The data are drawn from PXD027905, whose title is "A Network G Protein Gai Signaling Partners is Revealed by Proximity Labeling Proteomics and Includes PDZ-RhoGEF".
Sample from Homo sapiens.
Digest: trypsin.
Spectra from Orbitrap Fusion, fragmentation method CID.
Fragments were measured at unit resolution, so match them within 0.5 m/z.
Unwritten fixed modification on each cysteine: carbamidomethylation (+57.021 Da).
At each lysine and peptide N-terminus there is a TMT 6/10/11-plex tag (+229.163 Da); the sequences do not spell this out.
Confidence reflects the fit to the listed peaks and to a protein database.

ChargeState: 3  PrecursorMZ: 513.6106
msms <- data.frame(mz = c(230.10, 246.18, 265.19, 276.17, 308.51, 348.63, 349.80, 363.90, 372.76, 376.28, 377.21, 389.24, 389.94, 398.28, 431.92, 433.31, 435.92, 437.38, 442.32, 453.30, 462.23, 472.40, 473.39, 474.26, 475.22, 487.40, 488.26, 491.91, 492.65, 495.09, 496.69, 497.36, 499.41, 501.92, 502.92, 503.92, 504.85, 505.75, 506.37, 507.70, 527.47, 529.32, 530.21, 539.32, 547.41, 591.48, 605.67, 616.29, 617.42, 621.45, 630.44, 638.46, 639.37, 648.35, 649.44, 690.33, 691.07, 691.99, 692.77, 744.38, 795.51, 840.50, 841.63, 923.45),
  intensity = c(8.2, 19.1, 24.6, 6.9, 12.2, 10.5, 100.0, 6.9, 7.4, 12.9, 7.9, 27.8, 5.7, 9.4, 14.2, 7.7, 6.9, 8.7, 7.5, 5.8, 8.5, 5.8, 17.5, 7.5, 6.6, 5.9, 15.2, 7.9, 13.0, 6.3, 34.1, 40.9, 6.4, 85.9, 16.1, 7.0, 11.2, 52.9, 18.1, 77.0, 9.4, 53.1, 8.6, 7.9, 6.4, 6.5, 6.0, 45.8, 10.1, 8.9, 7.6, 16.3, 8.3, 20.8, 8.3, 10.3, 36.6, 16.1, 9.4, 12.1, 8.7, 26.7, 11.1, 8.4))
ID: FGLTFQSPADAR (high)
PTMs: only the fixed ones
Chemical formula: C67[13C]4H108N17[15N]O20
Theoretical neutral mass: 1537.8092 Da
Precursor mass error: +0.5 ppm
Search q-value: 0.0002
Precursor neutral mass: 1537.810 Da
Explained peaks:
m/z 246.18: y_2
m/z 372.76: y_7^2+
m/z 437.38: y_8-18^2+
m/z 453.30: b_6-18^2+
m/z 462.23: b_6^2+
m/z 496.69: y_9^2+
m/z 505.75: b_7^2+
m/z 507.70: parent-18^3+
m/z 529.32: y_5
m/z 530.21: y_5 isotope
m/z 547.41: b_3
m/z 616.29: y_6
m/z 617.42: y_6 isotope
m/z 630.44: b_4-18
m/z 638.46: b_10-18^2+
m/z 648.35: b_4
m/z 649.44: b_4 isotope
m/z 744.38: y_7
m/z 795.51: b_5
m/z 923.45: b_6